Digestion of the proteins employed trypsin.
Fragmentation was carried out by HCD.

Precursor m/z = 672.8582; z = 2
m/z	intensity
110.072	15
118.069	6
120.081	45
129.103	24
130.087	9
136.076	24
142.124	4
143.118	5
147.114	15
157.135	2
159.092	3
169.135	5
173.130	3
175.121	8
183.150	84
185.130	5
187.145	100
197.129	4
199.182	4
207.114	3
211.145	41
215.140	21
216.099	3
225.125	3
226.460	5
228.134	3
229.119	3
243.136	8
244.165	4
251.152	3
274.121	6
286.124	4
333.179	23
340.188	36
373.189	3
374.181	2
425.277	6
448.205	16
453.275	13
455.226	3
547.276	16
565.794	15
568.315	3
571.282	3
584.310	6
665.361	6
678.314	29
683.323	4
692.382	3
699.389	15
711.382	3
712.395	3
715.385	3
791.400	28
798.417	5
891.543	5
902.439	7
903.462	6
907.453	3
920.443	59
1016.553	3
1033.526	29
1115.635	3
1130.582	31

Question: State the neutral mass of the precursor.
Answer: 1343.702 Da; that is (m/z − 1.00728) times 2.

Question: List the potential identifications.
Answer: TIPLEIMVDGEK, almost certain, 99%

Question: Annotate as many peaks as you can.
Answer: 129.103 [y1-H2O] | 130.087 [y1-NH3] | 147.114 [y1] | 183.150 [int IP-CO] | 187.145 [a2] | 197.129 [b2-H2O] | 211.145 [int IP] | 215.140 [b2] | 225.125 [int LE-H2O] | 243.136 [int LE] | 333.179 [y3] | 340.188 [int PLE] | 425.277 [b4] | 448.205 [y4] | 453.275 [int IPLE] | 547.276 [y5] | 565.794 [y10^2] | 584.310 [int PLEIM] | 678.314 [y6] | 791.400 [y7] | 902.439 [y8-H2O] | 920.443 [y8] | 1033.526 [y9] | 1130.582 [y10]

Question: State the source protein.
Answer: peptidylprolyl isomerase (LOC123157974, A0A3B6SLD5), residues 304 to 315.

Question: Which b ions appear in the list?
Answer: b2 and b4.